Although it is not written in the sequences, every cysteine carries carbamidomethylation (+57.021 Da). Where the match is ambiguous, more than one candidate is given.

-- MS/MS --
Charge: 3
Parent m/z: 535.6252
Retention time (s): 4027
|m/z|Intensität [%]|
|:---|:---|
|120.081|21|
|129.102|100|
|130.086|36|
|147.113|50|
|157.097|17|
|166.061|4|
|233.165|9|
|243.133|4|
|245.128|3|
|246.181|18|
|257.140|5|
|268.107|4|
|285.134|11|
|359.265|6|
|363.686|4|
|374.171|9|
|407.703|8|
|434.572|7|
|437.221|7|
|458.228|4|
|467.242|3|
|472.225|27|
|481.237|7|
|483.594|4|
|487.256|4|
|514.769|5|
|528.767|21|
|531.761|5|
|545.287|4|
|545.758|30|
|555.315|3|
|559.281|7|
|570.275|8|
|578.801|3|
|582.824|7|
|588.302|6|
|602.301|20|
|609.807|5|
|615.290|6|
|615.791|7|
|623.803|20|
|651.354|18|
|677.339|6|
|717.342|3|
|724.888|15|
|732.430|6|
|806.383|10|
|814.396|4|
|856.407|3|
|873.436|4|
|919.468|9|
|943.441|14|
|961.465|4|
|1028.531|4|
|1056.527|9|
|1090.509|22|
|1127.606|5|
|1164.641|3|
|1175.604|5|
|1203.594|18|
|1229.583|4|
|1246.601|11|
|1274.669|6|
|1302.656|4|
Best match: (carb)-IFHERFPFELVK - 80% or (carb)-IFHERFPFEIVK - 15%
I/L variants: identical fragment masses.
Labelled peaks for the leading candidate: 129.102 a1+, 147.113 y1+, 130.086 y1-NH3+, 120.081 Imm-F, 623.803 b9++, 651.354 y10++, 246.181 y2+, 157.097 b1+, 724.888 y11++, 1246.601 b9+, 285.134 int. FH, 374.171 int. PFE, 570.275 int. FHER, 559.281 b8++, 437.221 b6++, 582.824 y9++, 434.572 y10+++, 615.791 b9-NH3++ isotope, 615.290 b9-NH3++, 359.265 y3+, 732.430 y6+, 257.140 int. FH-CO, 873.436 b6+, 483.594 y11+++, 487.256 int. PFEL, 363.686 b5++, 1229.583 b9-NH3+, 243.133 int. EL, 1164.641 y9+, 245.128 int. FP, 856.407 b6-NH3+

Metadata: Organism: Homo sapiens. The sample: clinical group: histologically normal; time: adult; material: natural killer cells; extract: basic reversed-phase peptide fractionation; method: basic reversed-phase fractionation, LTQ Orbitrap Elite; fraction: 10. Proteins were digested with trypsin. These are HCD spectra.